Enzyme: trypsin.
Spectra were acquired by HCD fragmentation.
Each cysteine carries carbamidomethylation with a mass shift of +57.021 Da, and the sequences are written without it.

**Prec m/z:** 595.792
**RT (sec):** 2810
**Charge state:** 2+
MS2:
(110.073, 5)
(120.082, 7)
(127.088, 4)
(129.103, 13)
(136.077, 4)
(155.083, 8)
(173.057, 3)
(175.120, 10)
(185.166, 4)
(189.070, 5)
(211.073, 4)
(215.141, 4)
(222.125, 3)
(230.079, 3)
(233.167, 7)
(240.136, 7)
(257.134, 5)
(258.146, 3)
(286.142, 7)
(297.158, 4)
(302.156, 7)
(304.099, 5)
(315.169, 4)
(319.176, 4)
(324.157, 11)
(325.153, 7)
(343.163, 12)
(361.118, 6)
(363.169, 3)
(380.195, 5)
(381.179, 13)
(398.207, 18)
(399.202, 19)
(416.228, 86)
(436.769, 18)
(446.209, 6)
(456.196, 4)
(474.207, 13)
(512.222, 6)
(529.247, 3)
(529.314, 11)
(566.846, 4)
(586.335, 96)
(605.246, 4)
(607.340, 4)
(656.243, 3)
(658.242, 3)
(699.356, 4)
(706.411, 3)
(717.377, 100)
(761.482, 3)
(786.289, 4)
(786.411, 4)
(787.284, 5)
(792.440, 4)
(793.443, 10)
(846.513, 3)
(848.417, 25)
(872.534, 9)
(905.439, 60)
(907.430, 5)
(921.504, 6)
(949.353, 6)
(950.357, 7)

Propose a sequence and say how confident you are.
GDLGMMGLPGSR
ID confidence: 99%

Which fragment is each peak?
175.12 (y1), 319.18 (y3), 416.23 (y4), 529.31 (y5), 586.34 (y6), 717.38 (y7), 848.42 (y8), 905.44 (y9), 173.06 (b2), 286.14 (b3), 343.16 (b4), 474.21 (b5), 605.25 (b6), 399.20 (y4-NH3), 325.15 (b4-H2O), 456.20 (b5-H2O), 258.15 (a3), 315.17 (a4), 446.21 (a5), 127.09 (internal-PG-CO), 155.08 (internal-PG), 189.07 (internal-GM), 302.16 (internal-LGM)